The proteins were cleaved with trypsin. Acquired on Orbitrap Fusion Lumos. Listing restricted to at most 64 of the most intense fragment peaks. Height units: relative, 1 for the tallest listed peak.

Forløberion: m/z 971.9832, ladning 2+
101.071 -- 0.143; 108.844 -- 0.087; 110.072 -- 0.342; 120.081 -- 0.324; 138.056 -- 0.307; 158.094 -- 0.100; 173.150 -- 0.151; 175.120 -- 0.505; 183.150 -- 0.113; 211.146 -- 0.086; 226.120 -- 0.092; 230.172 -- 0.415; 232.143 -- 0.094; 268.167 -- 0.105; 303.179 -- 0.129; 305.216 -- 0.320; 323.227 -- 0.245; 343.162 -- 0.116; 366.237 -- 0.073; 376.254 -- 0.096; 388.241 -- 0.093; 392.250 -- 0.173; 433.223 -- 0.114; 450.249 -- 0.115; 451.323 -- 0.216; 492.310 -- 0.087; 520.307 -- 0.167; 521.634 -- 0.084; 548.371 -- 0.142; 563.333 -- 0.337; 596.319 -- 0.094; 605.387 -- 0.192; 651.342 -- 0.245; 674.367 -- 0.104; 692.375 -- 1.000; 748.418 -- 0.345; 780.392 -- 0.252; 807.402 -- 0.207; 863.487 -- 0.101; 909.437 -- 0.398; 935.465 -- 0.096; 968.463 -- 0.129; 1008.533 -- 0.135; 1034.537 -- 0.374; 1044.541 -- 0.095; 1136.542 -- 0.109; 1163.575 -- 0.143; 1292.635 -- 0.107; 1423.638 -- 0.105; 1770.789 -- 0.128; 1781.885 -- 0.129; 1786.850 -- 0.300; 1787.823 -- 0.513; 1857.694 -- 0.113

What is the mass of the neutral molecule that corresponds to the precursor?
1941.952 Da, from (m/z − 1.00728) × 2.

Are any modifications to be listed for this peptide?
Yes, it has a TMTpro tag on the N-terminus.

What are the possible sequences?
[TMTpro]-SQMEEVQDELFQR
Conf.: 0.99

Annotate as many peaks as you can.
m/z 101.071: immonium Q
m/z 120.081: immonium F
m/z 158.094: y1-17
m/z 175.120: y1
m/z 303.179: y2
m/z 305.216: cleaved tag
m/z 343.162: int VQD
m/z 392.250: b1
m/z 433.223: y3-17
m/z 450.249: y3
m/z 492.310: a2
m/z 520.307: b2
m/z 563.333: y4
m/z 651.342: b3
m/z 674.367: y5-18
m/z 692.375: y5
m/z 780.392: b4
m/z 807.402: y6
m/z 909.437: b5
m/z 935.465: y7
m/z 1034.537: y8
m/z 1163.575: y9
m/z 1292.635: y10

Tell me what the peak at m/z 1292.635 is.
mz=1292.635; ion=y10; description=the last 10 residues (EEVQDELFQR), charge 1+

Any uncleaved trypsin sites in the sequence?
There are none.

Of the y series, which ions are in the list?
y1, y2, y3, y4, y5, y6, y7, y8, y9 and y10.